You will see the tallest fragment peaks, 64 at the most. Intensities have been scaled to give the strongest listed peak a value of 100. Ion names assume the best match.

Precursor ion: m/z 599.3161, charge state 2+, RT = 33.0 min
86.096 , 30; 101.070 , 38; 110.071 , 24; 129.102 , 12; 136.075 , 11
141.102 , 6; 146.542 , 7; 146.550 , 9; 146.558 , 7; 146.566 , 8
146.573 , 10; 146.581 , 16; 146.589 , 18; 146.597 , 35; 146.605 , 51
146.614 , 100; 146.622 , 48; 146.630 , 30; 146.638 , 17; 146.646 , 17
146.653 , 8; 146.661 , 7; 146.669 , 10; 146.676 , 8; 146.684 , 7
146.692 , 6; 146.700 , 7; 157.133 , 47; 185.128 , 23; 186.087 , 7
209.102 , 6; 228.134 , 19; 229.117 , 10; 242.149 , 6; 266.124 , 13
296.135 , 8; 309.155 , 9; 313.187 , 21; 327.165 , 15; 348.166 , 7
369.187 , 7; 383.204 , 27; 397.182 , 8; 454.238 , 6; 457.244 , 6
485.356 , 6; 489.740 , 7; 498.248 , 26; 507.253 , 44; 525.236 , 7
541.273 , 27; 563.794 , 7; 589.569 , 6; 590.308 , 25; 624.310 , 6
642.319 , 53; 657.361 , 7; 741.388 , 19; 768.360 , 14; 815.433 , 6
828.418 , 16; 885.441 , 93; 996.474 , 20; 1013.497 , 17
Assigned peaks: immonium L/I (86.10), immonium Q (101.07), immonium H (110.07), a2 (157.13), b2 (185.13), int QG (186.09), int AH (209.10), y2-18 (228.13), y2-17 (229.12), int LQ (242.15), int HQ (266.12), int SAH (296.14), b3 (313.19), y3 (383.20), int TSAH (397.18), y4 (454.24), b5 (457.24), y10-18(2+) (498.25), y10(2+) (507.25), y5 (541.27), y11(2+) (563.79), prec-18(2+) (590.31), y6-18 (624.31), y6 (642.32), b7 (657.36), y7 (741.39), b9 (815.43), y8 (828.42), y9 (885.44), y10-17 (996.47), y10 (1013.50)
Leading candidate: ALQGSVTSAHQV
Chance of being right: 99%
Modifications: none; Chemical formula: C50H84N16O18; Mass error: +2.3 ppm; Explained intensity: 56%; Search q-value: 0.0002; Protein: Bromodomain-containing protein 2 (BRD2, P25440); Protein positions: 204-215; Organism: Homo sapiens; Neutral mass: 1196.618 Da; Order taken from the database: H10-V12

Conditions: The sample is from Homo sapiens. Sample conditions: run type: fraction series; strain: SK-N-MC expressing HLA-A*02:01; material: cells; health: Ewing sarcoma; treatment: interferon gamma; dose: 100 IU/mL; time: 24 h; extract: HLA class I peptides (bb7.2 immunoprecipitation); fraction: 1. The samples were not digested with a protease. Instrument: Orbitrap Fusion, HCD.